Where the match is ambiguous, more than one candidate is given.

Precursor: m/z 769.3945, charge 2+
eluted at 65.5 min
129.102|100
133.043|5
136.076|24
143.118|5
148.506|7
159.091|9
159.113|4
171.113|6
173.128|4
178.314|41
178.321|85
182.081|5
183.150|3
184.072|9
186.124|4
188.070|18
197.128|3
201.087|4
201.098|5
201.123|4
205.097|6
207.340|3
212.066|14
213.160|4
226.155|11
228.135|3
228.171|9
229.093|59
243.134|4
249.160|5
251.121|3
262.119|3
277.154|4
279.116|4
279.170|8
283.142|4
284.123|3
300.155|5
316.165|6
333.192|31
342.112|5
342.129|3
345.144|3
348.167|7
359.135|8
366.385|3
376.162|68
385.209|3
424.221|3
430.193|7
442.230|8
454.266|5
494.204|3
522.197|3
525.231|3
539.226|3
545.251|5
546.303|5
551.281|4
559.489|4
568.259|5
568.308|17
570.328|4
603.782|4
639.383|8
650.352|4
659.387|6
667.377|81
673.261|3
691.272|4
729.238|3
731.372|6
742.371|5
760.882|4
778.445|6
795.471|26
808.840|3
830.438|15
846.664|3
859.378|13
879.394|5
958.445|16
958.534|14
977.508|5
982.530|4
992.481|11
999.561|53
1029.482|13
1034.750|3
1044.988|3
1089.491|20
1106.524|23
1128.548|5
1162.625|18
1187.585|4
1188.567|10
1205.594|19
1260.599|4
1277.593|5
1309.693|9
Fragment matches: 205.097: y1, 333.192: y2, 546.303: y4, 659.387: y5, 999.561: y8, 1162.625: y9, 1309.693: y10, 229.093: b2, 376.162: b3, 539.226: b4, 879.394: b7, 992.481: b8, 1106.524: b9, 1205.594: b10, 316.165: y2-NH3, 982.530: y8-NH3, 212.066: b2-NH3, 359.135: b3-NH3, 522.197: b4-NH3, 1089.491: b9-NH3, 545.251: b9-NH3²⁺, 1187.585: b10-H2O, 1188.567: b10-NH3, 201.098: a2, 348.167: a3, 760.882: precursor-NH3²⁺, 442.230: internal-DINV, 454.266: internal-PKDI, 568.308: internal-PKDIN, 667.377: internal-PKDINV, 136.076: imm(Y), 159.091: imm(W)
Peptide: NNFYPKDINVKW (firm)
Modifications: none
Precursor error: +1.3 ppm
Cleavages seen: 8 of 11
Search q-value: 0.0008

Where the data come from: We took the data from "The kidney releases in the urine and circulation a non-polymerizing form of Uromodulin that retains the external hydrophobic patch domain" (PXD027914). The sample derives from Homo sapiens. Recorded for this sample: method: Orbitrap Fusion Lumos, chymotrypsin digest, EThcD. The digest was prepared with chymotrypsin. MS2 fragmentation method: HCD.